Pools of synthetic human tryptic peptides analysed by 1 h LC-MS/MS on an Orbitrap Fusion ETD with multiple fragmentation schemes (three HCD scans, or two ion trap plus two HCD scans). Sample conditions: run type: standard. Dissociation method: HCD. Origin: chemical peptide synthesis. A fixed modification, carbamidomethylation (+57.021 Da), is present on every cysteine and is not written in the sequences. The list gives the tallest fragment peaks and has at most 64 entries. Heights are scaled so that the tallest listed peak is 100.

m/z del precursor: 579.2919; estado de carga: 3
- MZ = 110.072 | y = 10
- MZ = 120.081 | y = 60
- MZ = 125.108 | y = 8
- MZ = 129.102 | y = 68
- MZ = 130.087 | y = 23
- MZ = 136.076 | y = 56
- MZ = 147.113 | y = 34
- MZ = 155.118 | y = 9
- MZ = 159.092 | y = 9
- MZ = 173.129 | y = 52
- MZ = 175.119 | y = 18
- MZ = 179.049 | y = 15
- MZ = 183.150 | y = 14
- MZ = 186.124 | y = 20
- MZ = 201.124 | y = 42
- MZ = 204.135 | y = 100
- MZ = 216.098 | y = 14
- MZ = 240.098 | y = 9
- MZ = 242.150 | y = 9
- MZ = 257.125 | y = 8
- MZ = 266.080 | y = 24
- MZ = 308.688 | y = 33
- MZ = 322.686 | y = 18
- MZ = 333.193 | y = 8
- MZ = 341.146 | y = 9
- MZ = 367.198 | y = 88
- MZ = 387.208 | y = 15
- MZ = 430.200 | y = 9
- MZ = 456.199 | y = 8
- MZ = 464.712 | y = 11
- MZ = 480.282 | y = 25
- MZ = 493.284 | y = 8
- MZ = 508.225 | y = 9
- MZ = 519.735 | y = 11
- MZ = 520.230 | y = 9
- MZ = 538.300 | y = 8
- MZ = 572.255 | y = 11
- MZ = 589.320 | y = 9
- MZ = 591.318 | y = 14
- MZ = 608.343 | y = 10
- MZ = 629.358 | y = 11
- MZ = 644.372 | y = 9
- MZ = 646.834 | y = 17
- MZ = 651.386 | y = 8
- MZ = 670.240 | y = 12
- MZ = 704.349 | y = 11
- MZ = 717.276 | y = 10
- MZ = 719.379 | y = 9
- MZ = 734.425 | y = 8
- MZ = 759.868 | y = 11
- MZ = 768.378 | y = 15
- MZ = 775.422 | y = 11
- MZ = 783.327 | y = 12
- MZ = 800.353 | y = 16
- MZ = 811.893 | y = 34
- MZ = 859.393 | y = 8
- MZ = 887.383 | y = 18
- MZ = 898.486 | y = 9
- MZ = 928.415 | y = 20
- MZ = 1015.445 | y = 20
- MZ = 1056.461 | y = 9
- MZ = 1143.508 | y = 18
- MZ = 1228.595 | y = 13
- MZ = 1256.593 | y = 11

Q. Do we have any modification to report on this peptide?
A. No modification to report.

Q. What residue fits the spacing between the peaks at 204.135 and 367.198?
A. Peak-to-peak difference 163.063; matches tyrosine (Y), residue mass 163.063.

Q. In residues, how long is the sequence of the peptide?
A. It contains 15 residues.

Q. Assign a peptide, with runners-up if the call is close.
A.
1. LSQDDRDGLQQLYGK: confident

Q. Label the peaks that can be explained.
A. 204.135 y2, 367.198 y3, 129.102 y1-H2O, 136.076 imm. Y, 173.129 a2, 201.124 b2, 147.113 y1, 811.893 y14²⁺, 480.282 y4, 130.087 y1-NH3, 186.124 y2-H2O, 887.383 b8, 646.834 y11²⁺, 768.378 y13²⁺, 216.098 int(SQ), 591.318 y5-NH3, 1228.595 a11, 704.349 y12²⁺, 1256.593 b11, 759.868 y13-NH3²⁺, 608.343 y5, 589.320 y10²⁺, 242.150 int(LQ), 719.379 y6-NH3, 257.125 int(QQ), 859.393 a8

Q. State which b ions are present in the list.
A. b2, b8 and b11.